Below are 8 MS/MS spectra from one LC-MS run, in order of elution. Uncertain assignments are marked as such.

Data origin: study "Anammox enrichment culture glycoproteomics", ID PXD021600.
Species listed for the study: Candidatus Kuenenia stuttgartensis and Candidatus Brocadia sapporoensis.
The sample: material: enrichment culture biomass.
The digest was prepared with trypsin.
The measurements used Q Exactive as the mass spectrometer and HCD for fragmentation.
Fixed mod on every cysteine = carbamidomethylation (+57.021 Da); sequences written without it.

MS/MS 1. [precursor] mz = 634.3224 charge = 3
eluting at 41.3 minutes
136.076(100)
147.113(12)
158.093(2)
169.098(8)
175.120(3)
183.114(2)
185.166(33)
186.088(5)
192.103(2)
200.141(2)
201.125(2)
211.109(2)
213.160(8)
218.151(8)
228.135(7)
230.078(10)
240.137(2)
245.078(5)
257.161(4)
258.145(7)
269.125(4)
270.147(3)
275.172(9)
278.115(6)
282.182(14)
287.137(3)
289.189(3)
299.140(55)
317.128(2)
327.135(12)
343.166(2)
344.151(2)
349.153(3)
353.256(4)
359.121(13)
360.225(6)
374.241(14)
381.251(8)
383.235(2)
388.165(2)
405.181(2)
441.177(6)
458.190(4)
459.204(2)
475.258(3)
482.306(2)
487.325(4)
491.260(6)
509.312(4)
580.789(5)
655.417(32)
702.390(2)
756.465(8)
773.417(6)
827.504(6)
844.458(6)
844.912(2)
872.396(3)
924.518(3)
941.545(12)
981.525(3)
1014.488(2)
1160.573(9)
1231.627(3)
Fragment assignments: none made
Match: not identified

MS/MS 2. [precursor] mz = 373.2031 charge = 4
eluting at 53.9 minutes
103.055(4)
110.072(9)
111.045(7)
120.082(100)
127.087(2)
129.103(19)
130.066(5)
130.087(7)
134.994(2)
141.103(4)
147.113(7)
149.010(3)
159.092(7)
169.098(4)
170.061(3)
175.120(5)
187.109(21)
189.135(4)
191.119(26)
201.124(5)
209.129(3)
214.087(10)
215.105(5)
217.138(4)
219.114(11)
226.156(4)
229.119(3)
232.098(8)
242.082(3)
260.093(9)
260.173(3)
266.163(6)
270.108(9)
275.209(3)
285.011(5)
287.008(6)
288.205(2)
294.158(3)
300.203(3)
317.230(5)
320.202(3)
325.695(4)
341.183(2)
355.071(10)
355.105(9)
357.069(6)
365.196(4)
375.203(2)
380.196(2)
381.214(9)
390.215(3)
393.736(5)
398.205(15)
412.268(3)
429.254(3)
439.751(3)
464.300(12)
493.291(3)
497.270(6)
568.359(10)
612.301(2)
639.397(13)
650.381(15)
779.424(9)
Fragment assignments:
m/z 175.12: y1
m/z 317.23: y2
m/z 464.30: y3
m/z 650.38: y4
m/z 325.70: y4++
m/z 779.42: y5
m/z 390.22: y5++
m/z 439.75: y6++
m/z 226.16: b2
m/z 398.21: b4
m/z 497.27: b5
m/z 612.30: b6
m/z 300.20: y2-NH3
m/z 381.21: y5-H2O++
m/z 209.13: b2-NH3
m/z 380.20: b4-H2O
m/z 187.11: int DV-CO
m/z 201.12: int VE-CO
m/z 215.11: int DV
m/z 229.12: int VE
m/z 270.11: int PGD
m/z 120.08: Imm-F
m/z 159.09: Imm-W
Match: KPGDVDVEWFK(+14.02)R - tentative, 55% / KPGDVDVEWFKR(+14.02) - speculative, 35%
The fragments leave the site open.

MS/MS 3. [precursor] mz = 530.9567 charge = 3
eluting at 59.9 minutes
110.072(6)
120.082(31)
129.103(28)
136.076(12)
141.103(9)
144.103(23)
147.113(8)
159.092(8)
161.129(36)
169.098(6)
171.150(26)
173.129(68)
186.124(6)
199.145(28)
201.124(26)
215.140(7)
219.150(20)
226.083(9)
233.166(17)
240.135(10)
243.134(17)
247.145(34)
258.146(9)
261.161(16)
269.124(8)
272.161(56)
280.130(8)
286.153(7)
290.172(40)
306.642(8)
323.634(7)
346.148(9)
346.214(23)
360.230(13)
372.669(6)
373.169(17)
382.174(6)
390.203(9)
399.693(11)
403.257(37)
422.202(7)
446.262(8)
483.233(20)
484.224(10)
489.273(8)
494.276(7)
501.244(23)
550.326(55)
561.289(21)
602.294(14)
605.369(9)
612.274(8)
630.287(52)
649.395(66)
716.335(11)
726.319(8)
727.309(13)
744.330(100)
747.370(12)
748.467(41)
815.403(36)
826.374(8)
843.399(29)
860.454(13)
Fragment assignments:
m/z 147.11: y1
m/z 290.17: y2
m/z 403.26: y3
m/z 550.33: y4
m/z 649.40: y5
m/z 748.47: y6
m/z 286.15: b2
m/z 501.24: b4
m/z 630.29: b5
m/z 744.33: b6
m/z 372.67: b6++
m/z 843.40: b7
m/z 422.20: b7++
m/z 129.10: y1-H2O
m/z 272.16: y2-H2O
m/z 269.12: b2-NH3
m/z 483.23: b4-H2O
m/z 612.27: b5-H2O
m/z 306.64: b5-H2O++
m/z 726.32: b6-H2O
m/z 727.31: b6-NH3
m/z 826.37: b7-NH3
m/z 602.29: a5
m/z 716.34: a6
m/z 815.40: a7
m/z 171.15: int VV-CO
m/z 199.15: int VV
m/z 219.15: int VF-CO
m/z 233.17: int FL-CO
m/z 247.15: int VF
m/z 261.16: int FL
m/z 346.21: int VVF
m/z 360.23: int VFL
m/z 120.08: Imm-F
Match: ERTNENVVVFLE(+14.02)K - tentative, 60% / ERTNENVVVFLEK(+14.02) - speculative, 25%
The fragments leave the site open.

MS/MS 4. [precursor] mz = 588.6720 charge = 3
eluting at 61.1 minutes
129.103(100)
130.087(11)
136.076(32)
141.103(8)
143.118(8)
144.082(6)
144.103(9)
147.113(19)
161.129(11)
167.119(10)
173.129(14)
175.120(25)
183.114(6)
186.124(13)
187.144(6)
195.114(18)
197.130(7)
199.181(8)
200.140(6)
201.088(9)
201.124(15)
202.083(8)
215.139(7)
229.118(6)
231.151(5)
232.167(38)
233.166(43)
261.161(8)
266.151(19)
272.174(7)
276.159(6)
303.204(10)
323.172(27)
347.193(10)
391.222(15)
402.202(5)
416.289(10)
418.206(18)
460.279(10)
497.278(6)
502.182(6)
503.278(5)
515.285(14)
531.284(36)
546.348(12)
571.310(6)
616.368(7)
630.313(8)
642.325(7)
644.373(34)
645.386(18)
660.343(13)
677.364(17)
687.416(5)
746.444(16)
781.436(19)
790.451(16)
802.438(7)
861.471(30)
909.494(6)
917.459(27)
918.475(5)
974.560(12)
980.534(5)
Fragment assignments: none made
Match: unidentified

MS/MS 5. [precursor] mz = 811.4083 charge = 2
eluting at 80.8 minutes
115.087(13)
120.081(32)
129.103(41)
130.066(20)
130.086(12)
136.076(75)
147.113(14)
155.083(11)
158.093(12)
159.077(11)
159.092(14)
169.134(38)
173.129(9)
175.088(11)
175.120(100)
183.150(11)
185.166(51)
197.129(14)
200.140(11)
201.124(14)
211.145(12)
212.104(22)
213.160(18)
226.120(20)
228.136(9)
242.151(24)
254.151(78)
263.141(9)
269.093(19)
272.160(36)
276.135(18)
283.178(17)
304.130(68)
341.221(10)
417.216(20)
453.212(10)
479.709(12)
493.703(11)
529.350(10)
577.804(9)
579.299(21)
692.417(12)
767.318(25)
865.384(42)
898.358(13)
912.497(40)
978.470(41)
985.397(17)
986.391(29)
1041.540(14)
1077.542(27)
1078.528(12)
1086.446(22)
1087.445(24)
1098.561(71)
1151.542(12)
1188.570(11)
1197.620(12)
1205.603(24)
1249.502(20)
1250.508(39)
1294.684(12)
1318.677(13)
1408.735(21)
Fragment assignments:
m/z 175.12: y1
m/z 579.30: y5
m/z 865.38: y8
m/z 978.47: y9
m/z 1077.54: y10
m/z 1205.60: y11
m/z 1318.68: y12
m/z 304.13: b2
m/z 417.22: b3
m/z 158.09: y1-NH3
m/z 1188.57: y11-NH3
m/z 276.14: a2
m/z 341.22: int IQV
m/z 159.09: Imm-W
Match: TW(+15.99)IQVIGNDMTTAR - fair, 75% / none of these - speculative, 25%

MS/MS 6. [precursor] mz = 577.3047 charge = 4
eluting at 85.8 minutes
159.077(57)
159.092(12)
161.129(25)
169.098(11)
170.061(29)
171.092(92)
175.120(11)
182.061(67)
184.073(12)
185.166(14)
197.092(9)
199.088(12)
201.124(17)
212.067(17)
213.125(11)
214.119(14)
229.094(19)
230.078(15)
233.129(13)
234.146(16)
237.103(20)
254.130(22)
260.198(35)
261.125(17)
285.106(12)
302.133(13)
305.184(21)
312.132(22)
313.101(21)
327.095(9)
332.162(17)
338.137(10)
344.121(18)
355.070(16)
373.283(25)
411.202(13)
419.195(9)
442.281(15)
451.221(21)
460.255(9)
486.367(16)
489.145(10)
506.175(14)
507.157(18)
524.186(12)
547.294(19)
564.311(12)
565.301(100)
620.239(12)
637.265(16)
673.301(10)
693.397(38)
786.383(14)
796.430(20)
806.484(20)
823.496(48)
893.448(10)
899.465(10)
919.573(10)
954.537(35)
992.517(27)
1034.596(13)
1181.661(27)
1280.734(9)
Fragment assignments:
m/z 234.15: y2
m/z 305.18: y3
m/z 565.30: y5
m/z 693.40: y6
m/z 806.48: y7
m/z 919.57: y8
m/z 1034.60: y9
m/z 1181.66: y10
m/z 1280.73: y11
m/z 796.43: y14++
m/z 159.08: b2
m/z 451.22: y4-NH3
m/z 547.29: y5-H2O
m/z 312.13: int SSH
m/z 332.16: int PYA
m/z 344.12: int NND
m/z 411.20: int SSHV
m/z 419.20: int PYAS
m/z 460.26: int KPYA
Match: SAVNNDISSHVFDIIKPYASK with an M+1 precursor - good, 95%

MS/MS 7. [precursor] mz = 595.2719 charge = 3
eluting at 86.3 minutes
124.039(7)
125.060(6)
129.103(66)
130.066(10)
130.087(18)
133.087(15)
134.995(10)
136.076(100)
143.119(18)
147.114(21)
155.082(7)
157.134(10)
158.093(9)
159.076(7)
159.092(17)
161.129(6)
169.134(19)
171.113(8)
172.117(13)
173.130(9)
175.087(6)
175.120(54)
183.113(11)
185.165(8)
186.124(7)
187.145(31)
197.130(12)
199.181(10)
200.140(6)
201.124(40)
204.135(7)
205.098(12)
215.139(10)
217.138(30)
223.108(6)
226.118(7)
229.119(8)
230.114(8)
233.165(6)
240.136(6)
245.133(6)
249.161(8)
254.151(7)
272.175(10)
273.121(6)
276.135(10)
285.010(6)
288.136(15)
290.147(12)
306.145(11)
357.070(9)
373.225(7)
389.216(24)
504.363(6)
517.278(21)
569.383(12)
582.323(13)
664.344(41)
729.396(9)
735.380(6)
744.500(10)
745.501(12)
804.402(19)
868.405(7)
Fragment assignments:
m/z 175.12: y1
m/z 290.15: y2
m/z 389.22: y3
m/z 517.28: y4
m/z 664.34: y5
m/z 868.41: y7
m/z 205.10: b2
m/z 306.15: b3
m/z 158.09: y1-NH3
m/z 273.12: y2-NH3
m/z 804.40: y7-CH4SO
m/z 288.14: b3-H2O
m/z 136.08: Imm-Y
Match: FGTIYSDMGM(+15.99)FQVDR with an M+1 precursor - good, 90% / FGTIYSDM(+15.99)GMFQVDR with an M+1 precursor - speculative, 5%
The fragments leave the site open.

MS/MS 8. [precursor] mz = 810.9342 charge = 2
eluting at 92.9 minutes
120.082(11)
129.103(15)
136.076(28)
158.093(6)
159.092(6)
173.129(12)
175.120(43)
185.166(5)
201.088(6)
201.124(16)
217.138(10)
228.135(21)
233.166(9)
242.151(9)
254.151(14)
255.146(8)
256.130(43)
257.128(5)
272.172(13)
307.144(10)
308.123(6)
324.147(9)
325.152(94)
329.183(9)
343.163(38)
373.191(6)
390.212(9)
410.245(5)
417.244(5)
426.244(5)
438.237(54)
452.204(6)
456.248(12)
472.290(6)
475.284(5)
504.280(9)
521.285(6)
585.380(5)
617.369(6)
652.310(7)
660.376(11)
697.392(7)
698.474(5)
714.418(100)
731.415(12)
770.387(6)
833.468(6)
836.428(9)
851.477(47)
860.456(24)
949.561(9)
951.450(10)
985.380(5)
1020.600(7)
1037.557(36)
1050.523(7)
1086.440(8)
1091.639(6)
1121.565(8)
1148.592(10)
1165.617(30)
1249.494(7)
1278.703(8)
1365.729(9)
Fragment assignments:
m/z 175.12: y1
m/z 417.24: y3
m/z 504.28: y4
m/z 617.37: y5
m/z 714.42: y6
m/z 851.48: y7
m/z 426.24: y7++
m/z 1037.56: y8
m/z 1165.62: y9
m/z 1278.70: y10
m/z 1365.73: y11
m/z 256.13: b2
m/z 343.16: b3
m/z 456.25: b4
m/z 770.39: b6
m/z 158.09: y1-NH3
m/z 697.39: y6-NH3
m/z 833.47: y7-H2O
m/z 1148.59: y9-NH3
m/z 325.15: b3-H2O
m/z 438.24: b4-H2O
m/z 228.14: a2
m/z 173.13: int IS-CO
m/z 201.12: int IS
m/z 242.15: int IQ
m/z 324.15: int WH
m/z 329.18: int SIQ
m/z 452.20: int QWH
m/z 159.09: Imm-W
Match: (+27.99)-NISIQWHPLSLER - good, 90%